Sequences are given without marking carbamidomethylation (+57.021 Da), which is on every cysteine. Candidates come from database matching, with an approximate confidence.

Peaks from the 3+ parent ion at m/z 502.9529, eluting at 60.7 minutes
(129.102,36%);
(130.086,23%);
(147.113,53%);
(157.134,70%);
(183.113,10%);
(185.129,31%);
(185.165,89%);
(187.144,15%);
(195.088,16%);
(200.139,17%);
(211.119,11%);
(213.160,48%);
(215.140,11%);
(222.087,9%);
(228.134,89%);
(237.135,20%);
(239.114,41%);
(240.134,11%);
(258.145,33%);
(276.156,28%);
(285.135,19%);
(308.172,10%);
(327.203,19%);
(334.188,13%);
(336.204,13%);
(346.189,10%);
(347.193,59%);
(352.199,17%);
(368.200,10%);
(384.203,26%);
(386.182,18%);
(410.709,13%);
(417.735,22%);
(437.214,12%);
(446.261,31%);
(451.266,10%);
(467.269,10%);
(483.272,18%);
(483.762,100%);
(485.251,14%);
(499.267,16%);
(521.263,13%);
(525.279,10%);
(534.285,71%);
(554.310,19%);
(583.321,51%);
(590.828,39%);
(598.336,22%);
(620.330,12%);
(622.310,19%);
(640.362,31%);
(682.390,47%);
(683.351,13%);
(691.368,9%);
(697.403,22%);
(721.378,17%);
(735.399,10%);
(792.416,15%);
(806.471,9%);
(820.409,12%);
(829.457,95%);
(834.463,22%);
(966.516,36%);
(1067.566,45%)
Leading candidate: [+43.0058]-ALVITHFVHVAEK 0.99
Molecular formula: C70H111N19O18
Calculated mass: 1505.8354 Da
Mass error: +0.9 ppm
Matched intensity: 76%
Bond coverage: 11 of 12
From protein: RAS guanyl-releasing protein 2 (RASGRP2, Q7LDG7)
Species: Homo sapiens
Neutral mass: 1505.837 Da
Order not shown by the fragments: A1-L2
Explained peaks: y1 147.113; y2 276.156; y3 347.193; y4 446.261; y5 583.321; y6 682.390; y7 829.457; y8 966.516; y8^2+ 483.762; y9 1067.566; y9^2+ 534.285; y10^2+ 590.828; y11^2+ 640.362; b2 228.134; b3 327.203; y1-H2O 129.102; y1-NH3 130.086; y2-H2O 258.145; y9-H2O^2+ 525.279; a2 200.139; internal LV-CO 185.165; internal IT-CO 187.144; internal TH-CO 211.119; internal LV 213.160; internal IT 215.140; internal VH 237.135; internal TH 239.114; internal HF 285.135; internal HVA 308.172; internal ITH-H2O 334.188; internal VHV 336.204; internal ITH 352.199; internal HFV 384.203; internal THF 386.182; internal HVAE 437.214; internal VITH 451.266; internal FVHV 483.272; internal THFV 485.251; internal ITHF 499.267; internal HFVH 521.263

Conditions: The material is from Homo sapiens. Conditions of this sample: clinical group: histologically normal; time: adult; material: CD4+ T cells; extract: basic reversed-phase peptide fractionation; method: basic reversed-phase fractionation, LTQ Orbitrap Elite; fraction: 02. Enzyme: trypsin. Peptides were fragmented with HCD.